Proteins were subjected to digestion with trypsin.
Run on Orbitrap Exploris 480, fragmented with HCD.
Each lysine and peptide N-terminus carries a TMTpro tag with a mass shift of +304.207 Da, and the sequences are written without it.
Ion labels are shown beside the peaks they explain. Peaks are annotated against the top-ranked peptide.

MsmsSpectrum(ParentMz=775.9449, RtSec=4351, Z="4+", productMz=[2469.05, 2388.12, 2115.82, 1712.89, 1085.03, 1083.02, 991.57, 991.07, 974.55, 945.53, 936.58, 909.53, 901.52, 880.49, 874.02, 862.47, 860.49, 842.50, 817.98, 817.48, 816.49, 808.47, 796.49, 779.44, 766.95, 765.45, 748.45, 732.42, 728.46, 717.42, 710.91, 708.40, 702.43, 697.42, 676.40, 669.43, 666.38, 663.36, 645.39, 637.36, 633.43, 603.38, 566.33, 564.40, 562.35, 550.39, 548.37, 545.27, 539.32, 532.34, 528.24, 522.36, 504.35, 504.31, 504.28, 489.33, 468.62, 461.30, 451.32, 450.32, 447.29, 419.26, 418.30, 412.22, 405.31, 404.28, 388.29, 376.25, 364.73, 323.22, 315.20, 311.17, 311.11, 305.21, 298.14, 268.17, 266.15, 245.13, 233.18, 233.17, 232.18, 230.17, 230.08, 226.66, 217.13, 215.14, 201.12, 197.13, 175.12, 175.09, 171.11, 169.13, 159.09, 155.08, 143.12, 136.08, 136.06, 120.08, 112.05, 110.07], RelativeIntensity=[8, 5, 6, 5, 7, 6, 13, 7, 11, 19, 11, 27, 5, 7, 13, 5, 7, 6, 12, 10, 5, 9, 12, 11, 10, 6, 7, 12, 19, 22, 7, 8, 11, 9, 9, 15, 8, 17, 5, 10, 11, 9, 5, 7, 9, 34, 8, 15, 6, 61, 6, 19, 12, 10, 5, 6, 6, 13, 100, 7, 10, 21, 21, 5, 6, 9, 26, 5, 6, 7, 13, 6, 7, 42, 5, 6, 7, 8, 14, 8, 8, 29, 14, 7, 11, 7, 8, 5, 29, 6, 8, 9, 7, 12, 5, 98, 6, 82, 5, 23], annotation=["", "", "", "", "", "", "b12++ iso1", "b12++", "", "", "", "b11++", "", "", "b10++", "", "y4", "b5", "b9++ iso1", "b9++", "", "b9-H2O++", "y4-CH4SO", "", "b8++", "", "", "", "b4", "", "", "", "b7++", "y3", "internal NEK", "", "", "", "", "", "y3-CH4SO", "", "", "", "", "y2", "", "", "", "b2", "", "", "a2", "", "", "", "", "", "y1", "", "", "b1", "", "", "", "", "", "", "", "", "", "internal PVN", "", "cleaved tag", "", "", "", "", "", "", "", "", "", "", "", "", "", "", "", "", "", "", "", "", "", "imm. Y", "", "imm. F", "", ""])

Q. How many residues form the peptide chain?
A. The peptide has 18 residues.

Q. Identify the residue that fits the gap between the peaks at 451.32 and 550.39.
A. They sit 99.07 apart, and that matches valine (V) (residue mass 99.07).

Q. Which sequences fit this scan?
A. NIPVNEKETLAYFIYM(+15.99)VK - confident

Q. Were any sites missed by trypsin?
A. Yes, 1; the enzyme did not cut after K7.